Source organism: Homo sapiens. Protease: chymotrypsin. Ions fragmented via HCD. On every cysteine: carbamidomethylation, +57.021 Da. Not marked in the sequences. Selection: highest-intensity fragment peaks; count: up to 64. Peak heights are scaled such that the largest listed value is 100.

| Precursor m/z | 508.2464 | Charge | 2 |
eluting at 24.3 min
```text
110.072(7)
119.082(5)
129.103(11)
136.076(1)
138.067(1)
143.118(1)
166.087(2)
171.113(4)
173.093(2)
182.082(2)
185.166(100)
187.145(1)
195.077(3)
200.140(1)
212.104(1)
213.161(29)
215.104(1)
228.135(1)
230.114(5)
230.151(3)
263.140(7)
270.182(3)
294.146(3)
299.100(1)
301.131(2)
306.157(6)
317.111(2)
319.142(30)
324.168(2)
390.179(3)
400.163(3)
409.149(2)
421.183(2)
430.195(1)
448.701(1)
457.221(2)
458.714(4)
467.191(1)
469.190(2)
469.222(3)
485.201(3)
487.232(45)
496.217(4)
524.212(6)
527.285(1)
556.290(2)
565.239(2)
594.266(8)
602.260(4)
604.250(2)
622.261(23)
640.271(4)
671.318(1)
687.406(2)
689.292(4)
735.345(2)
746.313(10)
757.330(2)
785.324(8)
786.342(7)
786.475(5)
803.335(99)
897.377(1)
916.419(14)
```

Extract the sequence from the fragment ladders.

In neutral form, the 2+ precursor at m/z 508.2464 has a mass of 1014.478 Da.

y ions in order from the C-terminus, measured from water plus a proton (19.018):
y1 182.082: +163.064 = Y
y2 319.142: +137.060 = H
y3 390.179: +71.037 = A
y4 487.232: +97.053 = P
y5 602.260: +115.028 = D
y6 689.292: +87.032 = S
y7 746.313: +57.021 = G
y8 803.335: +57.022 = G
y9 916.419: +113.084 = L/I
From: last y ion; to: whole peptide (MH+); difference: 99.07 = V

For the b series, read from the N-terminus and start from a proton (1.007):
b2 213.161: +212.154 = perhaps L/I + V (order unknown)
b3 270.182: +57.021 = G

Assigned peptide VLGGSDPAHY, theoretical mass 1014.477 Da. Telling L from I takes more than these masses.

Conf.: very high, 99%
Peak annotations: a2 185.166; y8 803.335; y4 487.232; y2 319.142; b2 213.161; y9 916.419; y7 746.313; y8-H2O 785.324; immonium H 110.072; internal-PAH 306.157; y5 602.260; internal-LG 171.113; y6 689.292; y9(2+) 458.714; y4-H2O 469.222; b3 270.182; y3 390.179; y2-H2O 301.131; internal-GGSD 317.111; y1 182.082; internal-DPAH 421.183; immonium Y 136.076; internal-LG-CO 143.118; internal-LGG 228.135